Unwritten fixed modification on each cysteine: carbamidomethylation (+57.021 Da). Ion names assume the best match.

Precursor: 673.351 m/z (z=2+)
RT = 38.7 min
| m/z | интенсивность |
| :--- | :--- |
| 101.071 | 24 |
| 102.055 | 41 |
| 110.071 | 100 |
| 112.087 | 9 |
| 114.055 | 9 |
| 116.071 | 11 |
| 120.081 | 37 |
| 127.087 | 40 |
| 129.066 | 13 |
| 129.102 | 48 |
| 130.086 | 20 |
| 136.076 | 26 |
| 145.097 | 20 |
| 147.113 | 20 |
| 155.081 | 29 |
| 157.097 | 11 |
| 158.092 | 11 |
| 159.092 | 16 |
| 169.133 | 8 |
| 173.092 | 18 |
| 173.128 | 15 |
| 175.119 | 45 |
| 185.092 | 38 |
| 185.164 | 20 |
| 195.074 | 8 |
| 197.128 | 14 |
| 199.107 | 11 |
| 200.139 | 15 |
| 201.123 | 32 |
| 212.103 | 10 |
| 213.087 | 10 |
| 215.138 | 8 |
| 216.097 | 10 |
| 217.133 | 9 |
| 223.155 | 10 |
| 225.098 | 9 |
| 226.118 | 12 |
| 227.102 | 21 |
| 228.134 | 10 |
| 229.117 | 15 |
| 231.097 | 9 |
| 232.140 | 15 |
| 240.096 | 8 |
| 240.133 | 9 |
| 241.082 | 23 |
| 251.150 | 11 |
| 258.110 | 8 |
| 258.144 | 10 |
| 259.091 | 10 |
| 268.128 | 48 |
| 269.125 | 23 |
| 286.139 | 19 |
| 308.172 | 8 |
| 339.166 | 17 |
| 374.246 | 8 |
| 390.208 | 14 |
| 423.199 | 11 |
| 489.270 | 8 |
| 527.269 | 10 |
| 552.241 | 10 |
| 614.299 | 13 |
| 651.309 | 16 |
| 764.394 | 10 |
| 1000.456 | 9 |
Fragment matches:
y1+: 147.113
y4+: 489.270
b1+: 114.055
b2+: 185.092
b3+: 286.139
y1-H2O+: 129.102
y1-NH3+: 130.086
b3-H2O+: 268.128
b4-H2O+: 339.166
a2+: 157.097
a3+: 258.144
Top candidate: [+42.0106]-AATATATNLDNLK
Est. probability: 99%
Calculated mass: 1344.6885 Da | Explained intensity: 21% | Bonds covered: 5 of 12
Another precursor seems to contribute: VEDGLHIISPELQEEEEQSHSQR/4 at m/z 673.07, with y1+ 175.119, b2+ 229.117, y3+ 390.208, y4+ 527.269, y5+ 614.299, b6+ 651.309, b7+ 764.394

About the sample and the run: Protein cleavage by trypsin. The fragments were produced by HCD.